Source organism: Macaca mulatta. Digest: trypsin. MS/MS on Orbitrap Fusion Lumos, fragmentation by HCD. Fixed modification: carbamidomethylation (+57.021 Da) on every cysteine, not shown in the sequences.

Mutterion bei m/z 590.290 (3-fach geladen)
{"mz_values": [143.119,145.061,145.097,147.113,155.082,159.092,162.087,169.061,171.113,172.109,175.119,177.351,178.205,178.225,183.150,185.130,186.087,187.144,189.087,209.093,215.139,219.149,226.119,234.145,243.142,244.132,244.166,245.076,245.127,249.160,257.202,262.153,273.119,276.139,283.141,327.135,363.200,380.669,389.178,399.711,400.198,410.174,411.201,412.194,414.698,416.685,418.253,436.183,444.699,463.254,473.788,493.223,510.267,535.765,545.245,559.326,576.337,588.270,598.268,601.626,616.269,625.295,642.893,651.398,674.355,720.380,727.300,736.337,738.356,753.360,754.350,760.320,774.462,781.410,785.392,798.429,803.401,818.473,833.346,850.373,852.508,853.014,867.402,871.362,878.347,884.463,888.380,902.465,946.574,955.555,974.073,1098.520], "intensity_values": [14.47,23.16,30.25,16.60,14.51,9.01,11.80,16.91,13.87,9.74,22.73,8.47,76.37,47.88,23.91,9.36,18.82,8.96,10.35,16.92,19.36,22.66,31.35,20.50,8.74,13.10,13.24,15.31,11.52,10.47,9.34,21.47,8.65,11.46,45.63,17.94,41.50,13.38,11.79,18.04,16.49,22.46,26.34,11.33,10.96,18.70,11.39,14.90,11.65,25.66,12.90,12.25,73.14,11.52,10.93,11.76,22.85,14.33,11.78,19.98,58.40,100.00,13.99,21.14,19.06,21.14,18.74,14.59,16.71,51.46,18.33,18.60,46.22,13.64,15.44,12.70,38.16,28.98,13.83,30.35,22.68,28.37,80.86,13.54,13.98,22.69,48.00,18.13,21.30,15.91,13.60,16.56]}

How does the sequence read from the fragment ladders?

The precursor at m/z 590.290 with charge 3+ has a neutral mass of 1767.848 Da.

y ions: C-terminus first, starting mass water plus a proton (19.018):
y1 175.119: +156.101 = R
y2 262.153: +87.034 = S
y3 363.200: +101.047 = T
y4 510.267: +147.067 = F
y5 625.295: +115.028 = D
y6 753.360: +128.065 = Q
y7 867.402: +114.042 = N
The whole peptide (MH+) lies 901.45 above the last y ion, matching an unassigned stretch

The b series is read from the N-terminus and starts from a proton (1.007):
b2 276.139: +275.132 = possibly F + Q, or K + M(+15.99)
b? 559.326: +283.187 = an unassigned stretch
b? 674.355: +115.029 = D
b? 803.401: +129.046 = E
b? 902.465: +99.064 = V

These steps get as far as <275.132><283.187>DEVNQDFTSR, leaving the gaps open.

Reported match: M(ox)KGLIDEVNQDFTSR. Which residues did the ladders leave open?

M(ox)K accounts for the 275.132 gap (calc. 275.130).
GLI accounts for the 283.187 gap (calc. 283.190).
Peptide mass: 1767.846 Da (calculated).

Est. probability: 99%
Ion assignments:
175.119	y1
245.127	y2-NH3
262.153	y2
276.139	b2
363.200	y3
510.267	y4
559.326	b5
625.295	y5
674.355	b6
736.337	y6-NH3
738.356	y13-H2O²⁺
753.360	y6
754.350	b13²⁺
785.392	b7-H2O
803.401	b7
850.373	y7-NH3
867.402	y7
884.463	b8-H2O
902.465	b8